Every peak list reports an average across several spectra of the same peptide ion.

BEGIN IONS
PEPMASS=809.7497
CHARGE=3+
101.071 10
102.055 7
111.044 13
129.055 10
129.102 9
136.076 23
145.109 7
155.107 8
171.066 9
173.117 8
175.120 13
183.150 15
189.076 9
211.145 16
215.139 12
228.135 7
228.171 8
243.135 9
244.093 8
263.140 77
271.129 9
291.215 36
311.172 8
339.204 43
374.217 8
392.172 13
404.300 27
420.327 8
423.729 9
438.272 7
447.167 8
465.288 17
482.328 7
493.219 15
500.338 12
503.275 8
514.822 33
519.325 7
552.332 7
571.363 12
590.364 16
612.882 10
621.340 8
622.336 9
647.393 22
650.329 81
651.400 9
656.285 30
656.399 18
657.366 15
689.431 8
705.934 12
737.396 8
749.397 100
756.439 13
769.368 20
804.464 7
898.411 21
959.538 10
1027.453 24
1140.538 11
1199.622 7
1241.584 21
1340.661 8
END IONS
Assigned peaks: immonium Q at 101.07 | immonium E at 102.06 | immonium Y at 136.08 | intact tag at 145.11 | y1 at 175.12 | internal PLQ at 339.20 | b3 at 374.22 | y3 at 392.17 | internal VPLQ at 438.27 | y4 at 493.22 | b4-H2O at 503.28 | a5 at 622.34 | b5 at 650.33 | y5 at 656.29 | b6 at 749.40 | y6 at 769.37 | y7 at 898.41 | b8 at 959.54 | y8 at 1027.45 | y9 at 1140.54 | y10 at 1241.58 | y11 at 1340.66
Sequence: [+144.1021]-AASFEVPLQVTLEELYTGC[+57.0215]R
Confidence: firm
PTMs: an iTRAQ 4-plex tag on the N-terminus and carbamidomethylation on C19 | Explained intensity: 46% | Backbone bonds with an ion: 14 of 19 | Order taken from the database: A1-S3, F4-E5, P7-L8, G18-C19

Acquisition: Sample: Plasmodium falciparum. Fragmentation used: HCD.